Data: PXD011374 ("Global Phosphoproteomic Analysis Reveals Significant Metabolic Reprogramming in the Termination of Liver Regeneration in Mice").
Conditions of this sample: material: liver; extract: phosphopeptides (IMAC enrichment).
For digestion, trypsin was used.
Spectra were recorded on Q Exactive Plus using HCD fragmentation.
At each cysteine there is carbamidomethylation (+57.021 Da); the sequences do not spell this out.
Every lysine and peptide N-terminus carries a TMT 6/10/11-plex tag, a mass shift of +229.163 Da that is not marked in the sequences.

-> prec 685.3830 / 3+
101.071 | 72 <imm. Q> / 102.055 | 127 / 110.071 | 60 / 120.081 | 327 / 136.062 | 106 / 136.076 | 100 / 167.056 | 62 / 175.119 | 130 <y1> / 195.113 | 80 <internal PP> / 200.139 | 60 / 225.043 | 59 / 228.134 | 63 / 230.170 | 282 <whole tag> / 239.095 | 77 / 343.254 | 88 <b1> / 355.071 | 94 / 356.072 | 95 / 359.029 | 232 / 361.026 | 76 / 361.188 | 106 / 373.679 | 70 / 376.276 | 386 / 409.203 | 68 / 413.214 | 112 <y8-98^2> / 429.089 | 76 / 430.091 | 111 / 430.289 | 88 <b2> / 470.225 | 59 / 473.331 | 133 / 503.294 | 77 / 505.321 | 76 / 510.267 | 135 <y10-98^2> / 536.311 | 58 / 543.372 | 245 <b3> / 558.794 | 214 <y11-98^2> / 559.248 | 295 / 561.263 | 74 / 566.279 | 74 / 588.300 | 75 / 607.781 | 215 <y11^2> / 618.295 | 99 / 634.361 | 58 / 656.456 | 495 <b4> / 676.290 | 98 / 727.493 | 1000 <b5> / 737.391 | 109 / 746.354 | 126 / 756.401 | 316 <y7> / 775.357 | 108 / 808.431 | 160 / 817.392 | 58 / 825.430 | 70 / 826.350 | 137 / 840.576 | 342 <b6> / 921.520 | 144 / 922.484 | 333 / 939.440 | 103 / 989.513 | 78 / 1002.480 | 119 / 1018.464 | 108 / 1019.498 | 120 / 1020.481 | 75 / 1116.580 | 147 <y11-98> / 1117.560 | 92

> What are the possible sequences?
LSLLALPPPS(ph)PTTQGPR
Confidence: 0.98

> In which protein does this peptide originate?
Membrane-associated phosphatidylinositol transfer protein 2 (Pitpnm2, Q6ZPQ6), residues 857 to 873.

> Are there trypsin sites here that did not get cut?
Zero.

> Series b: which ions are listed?
b1, b2, b3, b4, b5 and b6.